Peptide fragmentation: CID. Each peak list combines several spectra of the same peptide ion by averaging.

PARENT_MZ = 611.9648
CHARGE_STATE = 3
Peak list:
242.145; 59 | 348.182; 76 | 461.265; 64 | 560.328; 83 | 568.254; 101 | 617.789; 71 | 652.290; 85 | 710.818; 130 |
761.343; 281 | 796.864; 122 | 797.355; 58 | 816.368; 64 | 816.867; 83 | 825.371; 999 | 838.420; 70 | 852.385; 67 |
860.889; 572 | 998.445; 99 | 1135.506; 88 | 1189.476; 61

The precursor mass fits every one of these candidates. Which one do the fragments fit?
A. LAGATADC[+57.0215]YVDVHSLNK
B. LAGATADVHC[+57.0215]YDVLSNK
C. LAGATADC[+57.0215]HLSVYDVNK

Result: B, LAGATADVHC[+57.0215]YDVLSNK. Ion matches (b and y): 8 for A, 14 for B and 7 for C.

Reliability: almost certain, 99%
Ions assigned: 242.145 is b3, 348.182 is y3, 461.265 is y4, 560.328 is y5, 568.254 is y9 2+, 617.789 is y10 2+, 710.818 is y12 2+, 761.343 is y13 2+, 796.864 is y14 2+, 797.355 is y14 2+ isotope, 816.368 is y15-H2O 2+, 816.867 is y15-NH3 2+, 825.371 is y15 2+, 838.420 is y7, 852.385 is y16-NH3 2+, 860.889 is y16 2+, 998.445 is y8, 1135.506 is y9